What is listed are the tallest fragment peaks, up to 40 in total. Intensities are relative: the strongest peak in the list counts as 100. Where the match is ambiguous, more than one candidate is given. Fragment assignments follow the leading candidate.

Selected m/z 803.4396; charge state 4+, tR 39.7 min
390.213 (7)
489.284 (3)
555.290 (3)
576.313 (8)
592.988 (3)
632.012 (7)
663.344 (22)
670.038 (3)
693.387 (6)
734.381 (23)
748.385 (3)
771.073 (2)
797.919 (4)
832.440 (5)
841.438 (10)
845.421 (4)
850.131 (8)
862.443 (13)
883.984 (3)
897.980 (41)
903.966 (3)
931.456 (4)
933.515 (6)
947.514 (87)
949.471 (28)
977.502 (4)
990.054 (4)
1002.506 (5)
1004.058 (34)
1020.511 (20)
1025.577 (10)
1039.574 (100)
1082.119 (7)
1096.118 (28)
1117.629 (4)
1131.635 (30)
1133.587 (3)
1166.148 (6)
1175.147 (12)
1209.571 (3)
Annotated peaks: 390.21 y3 +SQR; 489.28 y4 +V; 576.31 y5 +S; 663.34 y6 +S; 734.38 y7 +A; 862.44 y8 +Q; 949.47 y9 +S; 1020.51 y10 +A; 1133.59 y11 +L; 748.39 b14^2; 797.92 b15^2 +V; 841.44 b16^2 +S; 897.98 b17^2 +L; 947.51 b18^2 +V; 632.01 b18^3; 1004.06 b19^2 +L; 1039.57 b20^2 +A; 693.39 b20^3; 1096.12 b21^2 +L; 1131.64 b22^2 +A; 1175.15 b23^2 +S; 850.13 b25^3 +QA; 845.42 y8-17; 931.46 y9-18; 1002.51 y10-18; 832.44 b16-18^2; 1166.15 b23-18^2
Top hit: RQPQSPAVSATESRVSLVLALASQASSVSQR (high, 99%)
Mods: none
Chemical formula: C134H232N44O47
Calculated monoisotopic mass: 3209.7117 Da
Explained intensity: 91%
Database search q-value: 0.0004
Precursor neutral mass: 3209.729 Da
Order not fixed by the main ion series: R1-R14, S29-R31

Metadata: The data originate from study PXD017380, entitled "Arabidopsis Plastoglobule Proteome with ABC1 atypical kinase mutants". The sample analysed here came from Arabidopsis thaliana. Digested with trypsin. For these measurements the instrument was Q Exactive.